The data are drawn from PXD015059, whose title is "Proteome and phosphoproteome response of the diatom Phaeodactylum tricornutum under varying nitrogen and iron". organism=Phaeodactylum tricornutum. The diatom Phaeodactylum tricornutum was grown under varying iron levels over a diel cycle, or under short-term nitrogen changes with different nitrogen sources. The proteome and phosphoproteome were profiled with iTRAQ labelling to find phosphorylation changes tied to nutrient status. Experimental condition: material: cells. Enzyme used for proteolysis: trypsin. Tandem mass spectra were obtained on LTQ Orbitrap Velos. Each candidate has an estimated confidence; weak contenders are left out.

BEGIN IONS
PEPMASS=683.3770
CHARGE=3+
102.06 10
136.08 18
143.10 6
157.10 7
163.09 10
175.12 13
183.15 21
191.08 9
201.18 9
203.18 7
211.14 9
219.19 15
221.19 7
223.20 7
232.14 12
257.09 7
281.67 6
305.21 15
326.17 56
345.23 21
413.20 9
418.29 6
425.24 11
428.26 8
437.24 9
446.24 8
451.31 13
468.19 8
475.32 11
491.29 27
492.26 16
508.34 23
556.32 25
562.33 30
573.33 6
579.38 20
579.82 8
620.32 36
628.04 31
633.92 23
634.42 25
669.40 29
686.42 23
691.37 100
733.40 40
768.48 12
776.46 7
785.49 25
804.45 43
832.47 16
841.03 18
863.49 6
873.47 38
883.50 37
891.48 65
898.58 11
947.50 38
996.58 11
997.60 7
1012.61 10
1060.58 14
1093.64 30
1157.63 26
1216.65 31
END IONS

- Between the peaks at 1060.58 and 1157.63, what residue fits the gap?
  The observed gap, 97.05, agrees with the residue mass of proline (P), 97.05.

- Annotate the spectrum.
  y1 +R at 175.12, y2 +G at 232.14, y3 +L at 345.23, y4 +M(ox) at 492.26, y5 +Q at 620.32, y6 +L at 733.40, y7 +V at 832.47, y8 +D at 947.50, y9 +L at 1060.58, y10 +P at 1157.63, b1 +(itraq8)-W at 491.29, b2 +A at 562.33, b3 +E at 691.37, b4 +L at 804.45, b5 +S at 891.48, b8 +PLD at 1216.65, y4-CH4SO at 428.26, y5-CH4SO at 556.32, y6-CH4SO at 669.40, y7-CH4SO at 768.48, y8-CH4SO at 883.50, y9-CH4SO at 996.58, y10-CH4SO at 1093.64, b5-H2O at 873.47, a4 at 776.46, a5 at 863.49, internal PL-CO at 183.15, internal PL at 211.14, internal PLD at 326.17, internal SPLD at 413.20, internal PLDV at 425.24, imm E at 102.06, intact tag at 305.21

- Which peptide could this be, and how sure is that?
  (itraq8)-WAELSPLDVLQM(ox)LGR (confidence 99%)

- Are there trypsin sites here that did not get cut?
  Zero.

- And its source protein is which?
  RNA helicase (PHATRDRAFT_21388, B7G2L8), residues 876 to 890.

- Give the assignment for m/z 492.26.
  m/z 492.26 is assigned as y4, that is, the last 4 residues (MLGR), charge 1+.

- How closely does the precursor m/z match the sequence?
  Referenced to the computed m/z of 683.3766, the error is +0.6 ppm.